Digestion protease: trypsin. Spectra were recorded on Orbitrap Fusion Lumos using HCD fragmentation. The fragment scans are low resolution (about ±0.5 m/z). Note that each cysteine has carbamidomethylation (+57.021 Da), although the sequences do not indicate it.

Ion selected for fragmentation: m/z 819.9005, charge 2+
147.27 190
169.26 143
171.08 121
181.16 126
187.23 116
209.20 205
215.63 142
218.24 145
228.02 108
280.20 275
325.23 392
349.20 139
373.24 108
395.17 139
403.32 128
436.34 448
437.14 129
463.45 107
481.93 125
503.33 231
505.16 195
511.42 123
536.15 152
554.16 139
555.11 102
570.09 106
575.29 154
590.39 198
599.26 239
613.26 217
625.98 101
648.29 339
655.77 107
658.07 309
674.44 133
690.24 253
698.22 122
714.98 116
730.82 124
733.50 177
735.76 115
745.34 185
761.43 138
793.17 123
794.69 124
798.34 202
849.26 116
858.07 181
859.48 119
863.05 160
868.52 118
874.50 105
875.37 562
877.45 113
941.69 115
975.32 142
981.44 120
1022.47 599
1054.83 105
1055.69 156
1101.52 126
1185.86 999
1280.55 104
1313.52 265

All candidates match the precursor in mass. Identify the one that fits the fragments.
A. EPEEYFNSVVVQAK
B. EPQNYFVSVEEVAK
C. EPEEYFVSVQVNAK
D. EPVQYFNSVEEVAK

Choice D (EPVQYFNSVEEVAK).

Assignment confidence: 0.99
Peak labels: 147.27 y1 | 218.24 y2 | 575.29 y5 | 674.44 y6 | 761.43 y7 | 875.37 y8 | 1022.47 y9 | 1185.86 y10 | 1313.52 y11 | 648.29 y11-H2O++ | 209.20 b2-H2O | 436.34 b4-H2O | 599.26 b5-H2O